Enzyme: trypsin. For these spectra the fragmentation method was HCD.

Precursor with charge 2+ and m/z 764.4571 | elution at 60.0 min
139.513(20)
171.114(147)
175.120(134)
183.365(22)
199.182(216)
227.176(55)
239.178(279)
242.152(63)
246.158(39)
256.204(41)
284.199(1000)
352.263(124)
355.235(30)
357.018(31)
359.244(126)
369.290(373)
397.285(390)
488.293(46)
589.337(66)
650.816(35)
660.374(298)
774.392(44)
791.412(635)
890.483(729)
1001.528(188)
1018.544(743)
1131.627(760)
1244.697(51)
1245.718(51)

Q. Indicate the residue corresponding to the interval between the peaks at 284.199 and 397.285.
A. With a residue mass of 113.084, leucine or isoleucine (L/I) matches the gap of 113.086.

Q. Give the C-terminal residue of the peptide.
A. R (arginine).

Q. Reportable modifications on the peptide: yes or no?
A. Modifications to report: none.

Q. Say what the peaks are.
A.
175.120  y1
246.158  y2
359.244  y3
589.337  y5
660.374  y6
791.412  y7
890.483  y8
1018.544  y9
1131.627  y10
171.114  b2
284.199  b3
397.285  b4
774.392  y7-NH3
256.204  a3
369.290  a4
199.182  int(LI-CO)
227.176  int(LI)
242.152  int(IQ)
355.235  int(IIQ)

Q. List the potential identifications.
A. IGLIIQVMATELAR (prob. 99%)

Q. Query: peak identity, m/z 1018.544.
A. Peak m/z 1018.544 -> y9: the last 9 residues (QVMATELAR), charge 1+.

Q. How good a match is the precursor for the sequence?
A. Calculation gives m/z 764.4500, hence an error of +9.3 ppm.